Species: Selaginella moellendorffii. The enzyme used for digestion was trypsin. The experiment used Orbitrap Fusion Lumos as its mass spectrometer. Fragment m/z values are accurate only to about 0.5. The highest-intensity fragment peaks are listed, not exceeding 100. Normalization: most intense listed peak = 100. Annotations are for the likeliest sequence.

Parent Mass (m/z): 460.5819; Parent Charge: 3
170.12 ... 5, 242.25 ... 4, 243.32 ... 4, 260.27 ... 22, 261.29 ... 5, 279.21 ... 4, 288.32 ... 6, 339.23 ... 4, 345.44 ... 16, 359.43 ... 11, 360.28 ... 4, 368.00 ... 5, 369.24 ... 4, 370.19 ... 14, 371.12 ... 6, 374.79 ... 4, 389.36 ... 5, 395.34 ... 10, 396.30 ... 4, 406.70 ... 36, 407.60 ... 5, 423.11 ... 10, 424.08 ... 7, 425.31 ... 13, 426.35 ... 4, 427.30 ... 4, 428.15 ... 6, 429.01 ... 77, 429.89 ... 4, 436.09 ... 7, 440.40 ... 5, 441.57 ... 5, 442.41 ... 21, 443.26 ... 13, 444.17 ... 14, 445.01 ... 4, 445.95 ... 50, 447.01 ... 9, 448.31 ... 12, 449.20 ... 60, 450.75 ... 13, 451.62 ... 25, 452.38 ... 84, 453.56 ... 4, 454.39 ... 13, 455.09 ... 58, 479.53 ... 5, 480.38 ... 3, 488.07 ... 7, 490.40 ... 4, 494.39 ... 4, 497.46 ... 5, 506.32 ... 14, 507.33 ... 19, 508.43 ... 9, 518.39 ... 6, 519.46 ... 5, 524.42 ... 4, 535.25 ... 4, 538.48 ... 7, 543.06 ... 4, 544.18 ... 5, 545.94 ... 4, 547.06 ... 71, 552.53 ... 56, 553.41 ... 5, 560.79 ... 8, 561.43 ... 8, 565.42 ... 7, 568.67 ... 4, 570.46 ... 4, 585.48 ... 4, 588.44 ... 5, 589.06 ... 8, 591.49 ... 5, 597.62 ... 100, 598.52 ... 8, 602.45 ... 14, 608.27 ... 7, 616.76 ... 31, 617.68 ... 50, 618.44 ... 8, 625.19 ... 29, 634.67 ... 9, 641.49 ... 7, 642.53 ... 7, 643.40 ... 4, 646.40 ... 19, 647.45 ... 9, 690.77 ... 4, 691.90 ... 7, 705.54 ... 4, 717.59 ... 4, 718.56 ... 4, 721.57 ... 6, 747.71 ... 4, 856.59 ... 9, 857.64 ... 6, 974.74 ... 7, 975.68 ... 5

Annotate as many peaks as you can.
y2 +LK 260.27
y3 +E 389.36
y4 +E 518.39
y5 +Q 646.40
y7 +PL 856.59
y7++ 429.01
y9++ +VH 547.06
y10++ +T 597.62
b9++ 560.79
b10++ +L 617.68
b4-H2O 506.32
y5 13C 647.45
y7 13C 857.64

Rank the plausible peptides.
  WTVHPLQEELK: confident

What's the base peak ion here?
That peak, m/z 597.62, is y10++: the last 10 residues (TVHPLQEELK), charge 2+.

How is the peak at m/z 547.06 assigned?
The signal at m/z 547.06 is annotated y9++: the last 9 residues (VHPLQEELK), charge 2+.

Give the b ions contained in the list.
b9 and b10.

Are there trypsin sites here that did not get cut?
No.